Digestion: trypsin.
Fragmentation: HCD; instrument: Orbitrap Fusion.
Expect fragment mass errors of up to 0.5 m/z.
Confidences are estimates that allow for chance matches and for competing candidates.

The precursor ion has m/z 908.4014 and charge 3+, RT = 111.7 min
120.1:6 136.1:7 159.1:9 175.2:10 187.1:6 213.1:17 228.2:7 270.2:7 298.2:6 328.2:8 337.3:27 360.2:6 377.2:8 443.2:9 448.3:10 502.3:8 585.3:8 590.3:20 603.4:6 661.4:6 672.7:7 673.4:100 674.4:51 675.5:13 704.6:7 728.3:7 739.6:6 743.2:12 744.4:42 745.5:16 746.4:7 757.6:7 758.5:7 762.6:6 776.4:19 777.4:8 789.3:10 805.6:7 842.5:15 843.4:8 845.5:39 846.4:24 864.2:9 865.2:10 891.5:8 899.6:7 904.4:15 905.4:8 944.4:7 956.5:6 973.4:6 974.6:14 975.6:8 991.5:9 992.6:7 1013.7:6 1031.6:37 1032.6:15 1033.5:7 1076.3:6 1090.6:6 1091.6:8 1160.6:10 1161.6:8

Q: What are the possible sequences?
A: DDPDFWQSVTGSVEEGETAPQAAMR (99%)

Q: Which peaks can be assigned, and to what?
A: {"Imm-F": 120.1, "Imm-W": 159.1, "y(1)": 175.2, "b(2)-H2O": 213.1, "b(3)": 328.2, "y(6) 2+": 337.3, "y(3)-NH3": 360.2, "y(3)": 377.2, "b(4)": 443.2, "y(4)": 448.3, "b(5)": 590.3, "y(6)": 673.4, "y(6) iso1": 674.4, "y(7)": 744.4, "y(7) iso1": 745.5, "b(6)": 776.4, "b(6) iso1": 777.4, "y(8)": 845.5, "y(8) iso1": 846.4, "b(7)": 904.4, "b(7) iso1": 905.4, "y(9)-H2O": 956.5, "b(8)-H2O": 973.4, "y(9) or y(19) 2+": 974.6, "b(8)": 991.5, "b(8) iso1": 992.6, "y(10)": 1031.6, "y(10) iso1": 1032.6, "b(9)": 1090.6, "y(11)": 1160.6, "y(11) iso1": 1161.6}

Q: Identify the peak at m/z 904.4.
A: m/z 904.4 corresponds to b(7), i.e. the first 7 residues (DDPDFWQ), charge 1+.

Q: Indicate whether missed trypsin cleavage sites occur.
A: Missed cleavages: none.

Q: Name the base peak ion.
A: The ion at m/z 673.4 is y(6), corresponding to the last 6 residues (PQAAMR), charge 1+.

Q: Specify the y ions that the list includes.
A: y1, y3, y4, y6, y7, y8, y10 and y11.